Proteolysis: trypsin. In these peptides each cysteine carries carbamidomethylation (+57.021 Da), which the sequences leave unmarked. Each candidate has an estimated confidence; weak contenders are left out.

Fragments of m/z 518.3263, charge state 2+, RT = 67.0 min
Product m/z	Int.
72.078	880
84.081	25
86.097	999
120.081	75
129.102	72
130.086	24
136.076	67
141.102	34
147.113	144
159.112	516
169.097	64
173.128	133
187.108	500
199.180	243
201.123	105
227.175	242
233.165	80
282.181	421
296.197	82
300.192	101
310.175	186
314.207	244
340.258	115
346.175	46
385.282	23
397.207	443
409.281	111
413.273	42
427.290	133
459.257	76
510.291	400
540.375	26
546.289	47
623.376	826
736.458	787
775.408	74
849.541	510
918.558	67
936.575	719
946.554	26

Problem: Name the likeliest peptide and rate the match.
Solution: VSLLLLSYK [99%]

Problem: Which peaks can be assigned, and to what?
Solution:
84.081  imm K-NH3
86.097  imm L/I
129.102  y1-H2O
130.086  y1-NH3
136.076  imm Y
147.113  y1
159.112  a2
169.097  b2-H2O
173.128  internal SL-CO
187.108  b2
199.180  internal LL-CO
201.123  internal SL
227.175  internal LL
282.181  b3-H2O
296.197  internal SLL-H2O
300.192  b3
310.175  y2
314.207  internal SLL
340.258  internal LLL
385.282  a4
397.207  y3
413.273  b4
427.290  internal SLLL
510.291  y4
623.376  y5
736.458  y6
849.541  y7
918.558  y8-H2O
936.575  y8

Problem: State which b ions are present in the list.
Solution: b2, b3 and b4.